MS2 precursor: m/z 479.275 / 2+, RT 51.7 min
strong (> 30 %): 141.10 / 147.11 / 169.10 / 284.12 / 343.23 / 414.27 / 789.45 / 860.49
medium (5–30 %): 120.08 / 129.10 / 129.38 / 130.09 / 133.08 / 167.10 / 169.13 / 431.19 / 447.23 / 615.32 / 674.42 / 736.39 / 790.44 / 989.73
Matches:
1. PADFIAPVK, probability 99%
Elemental formula: C46H72N10O12
Matched intensity: 85%
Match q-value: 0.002
Protein: Glucose-6-phosphate isomerase (gpi-1, Q7K707)
Protein's organism: Caenorhabditis elegans
Precursor neutral mass: 956.535 Da
Order not fixed by the main ion series: P7-V8
Annotated peaks: imm. F (120.08), y1-H2O (129.10), y1-NH3 (130.09), a2 (141.10), y1 (147.11), b2 (169.10), b3 (284.12), y3 (343.23), y4 (414.27), b4 (431.19), internal-ADFI (447.23), b6 (615.32), y6 (674.42), y7 (789.45), y8 (860.49)

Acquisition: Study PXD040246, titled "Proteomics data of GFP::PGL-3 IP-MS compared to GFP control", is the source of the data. The sample was taken from Caenorhabditis elegans. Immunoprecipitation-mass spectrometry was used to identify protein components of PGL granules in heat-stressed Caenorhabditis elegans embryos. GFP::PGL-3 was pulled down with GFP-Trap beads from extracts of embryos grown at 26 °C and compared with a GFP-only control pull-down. Recorded for this sample: material: embryos; treatment: heat stress (26 °C); extract: GFP-Trap immunoprecipitation. The protease used was trypsin. Fragmentation: HCD; instrument: Orbitrap Exploris 480.